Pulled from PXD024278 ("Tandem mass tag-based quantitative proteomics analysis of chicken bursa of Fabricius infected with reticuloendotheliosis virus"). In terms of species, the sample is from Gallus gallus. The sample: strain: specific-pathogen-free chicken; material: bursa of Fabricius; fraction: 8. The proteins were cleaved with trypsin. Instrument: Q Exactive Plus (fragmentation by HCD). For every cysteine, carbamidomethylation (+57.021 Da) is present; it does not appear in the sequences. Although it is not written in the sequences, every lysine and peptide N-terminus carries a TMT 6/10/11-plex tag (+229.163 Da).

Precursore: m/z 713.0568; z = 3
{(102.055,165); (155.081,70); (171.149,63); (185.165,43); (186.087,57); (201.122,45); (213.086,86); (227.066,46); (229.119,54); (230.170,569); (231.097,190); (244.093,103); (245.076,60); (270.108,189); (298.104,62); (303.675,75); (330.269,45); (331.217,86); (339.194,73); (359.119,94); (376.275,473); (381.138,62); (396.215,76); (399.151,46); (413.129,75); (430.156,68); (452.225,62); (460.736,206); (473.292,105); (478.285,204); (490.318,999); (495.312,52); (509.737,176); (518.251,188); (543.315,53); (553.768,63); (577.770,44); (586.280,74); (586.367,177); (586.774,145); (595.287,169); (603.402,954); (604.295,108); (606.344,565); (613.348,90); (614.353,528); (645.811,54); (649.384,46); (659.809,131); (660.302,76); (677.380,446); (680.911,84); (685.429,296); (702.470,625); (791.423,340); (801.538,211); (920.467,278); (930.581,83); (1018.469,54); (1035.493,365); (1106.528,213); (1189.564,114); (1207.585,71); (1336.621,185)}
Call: TFQANEDATEVVLNK
Confidence: confident, 99%
Elemental formula: C88[13C]8H155N21[15N]2O31
Theoretical neutral mass: 2136.1468 Da
Backbone bonds with an ion: 14 of 14
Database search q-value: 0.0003
Order taken from the database: none
Fragment matches: 102.055 = E immonium, 186.087 = internal AN, 201.122 = internal EV-CO, 213.086 = internal TE-H2O, 227.066 = internal ED-H2O, 229.119 = internal EV, 230.170 = intact tag, 231.097 = internal TE, 244.093 = internal NE, 245.076 = internal ED, 331.217 = b1, 359.119 = internal NED, 376.275 = y1, 430.156 = internal ANED, 473.292 = y2-NH3, 478.285 = b2, 490.318 = y2, 603.402 = y3, 606.344 = b3, 649.384 = a4, 677.380 = b4, 702.470 = y4, 791.423 = b5, 801.538 = y5, 920.467 = b6, 930.581 = y6, 1018.469 = b7-NH3, 1035.493 = b7, 1106.528 = b8, 1189.564 = b9-H2O, 1207.585 = b9, 1336.621 = b10